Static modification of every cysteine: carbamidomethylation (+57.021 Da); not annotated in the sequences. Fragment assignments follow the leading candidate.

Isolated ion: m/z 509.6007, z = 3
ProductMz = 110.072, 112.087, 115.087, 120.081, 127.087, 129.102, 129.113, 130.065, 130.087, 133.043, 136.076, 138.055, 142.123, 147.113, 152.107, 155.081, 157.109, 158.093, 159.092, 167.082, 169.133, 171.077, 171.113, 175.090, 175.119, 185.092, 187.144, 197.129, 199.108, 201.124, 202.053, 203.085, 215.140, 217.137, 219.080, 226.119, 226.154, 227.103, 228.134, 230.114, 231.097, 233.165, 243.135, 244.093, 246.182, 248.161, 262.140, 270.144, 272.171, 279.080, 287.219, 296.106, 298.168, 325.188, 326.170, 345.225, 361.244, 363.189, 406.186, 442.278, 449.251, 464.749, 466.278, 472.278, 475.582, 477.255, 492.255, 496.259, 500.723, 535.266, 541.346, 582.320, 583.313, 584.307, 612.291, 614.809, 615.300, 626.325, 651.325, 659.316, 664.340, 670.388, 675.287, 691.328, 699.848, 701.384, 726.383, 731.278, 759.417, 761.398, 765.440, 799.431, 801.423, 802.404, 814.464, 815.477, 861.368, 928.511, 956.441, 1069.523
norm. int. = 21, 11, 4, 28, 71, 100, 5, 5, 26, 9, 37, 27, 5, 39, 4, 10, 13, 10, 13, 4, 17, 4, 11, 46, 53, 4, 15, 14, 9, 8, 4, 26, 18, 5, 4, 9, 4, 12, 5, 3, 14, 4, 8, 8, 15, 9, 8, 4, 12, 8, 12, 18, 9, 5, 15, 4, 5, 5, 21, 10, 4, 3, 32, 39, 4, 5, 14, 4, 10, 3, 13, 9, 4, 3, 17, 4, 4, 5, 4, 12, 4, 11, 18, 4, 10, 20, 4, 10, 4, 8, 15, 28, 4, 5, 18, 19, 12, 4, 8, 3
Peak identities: 147.113 y1 | 262.140 y2 | 363.189 y3 | 801.423 y6 | 651.325 y11++ | 699.848 y12++ | 226.154 b2 | 726.383 b7 | 129.102 y1-H2O | 130.087 y1-NH3 | 691.328 y12-NH3++ | 120.081 imm F | 136.076 imm Y
Top candidate: KPSANLDKYFTDK, 90%
PTMs: none
Formula: C69H107N17O22
Theoretical neutral mass: 1525.7777 Da
Precursor mass error: +1.7 ppm
Share of listed intensity explained: 21%
Cleavages seen: 6 of 12
Organism: Dreissena polymorpha
Probable second peptide in the scan: AM(ox)EEVGLPR, charge 2, m/z 509.26; its peaks: 175.119 y1 | 219.080 b2 | 272.171 y2 | 442.278 y4 | 541.346 y5 | 670.388 y6 | 799.431 y7

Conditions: Taxon: Dreissena polymorpha. Enzyme used for proteolysis: trypsin. The instrument used was Q Exactive.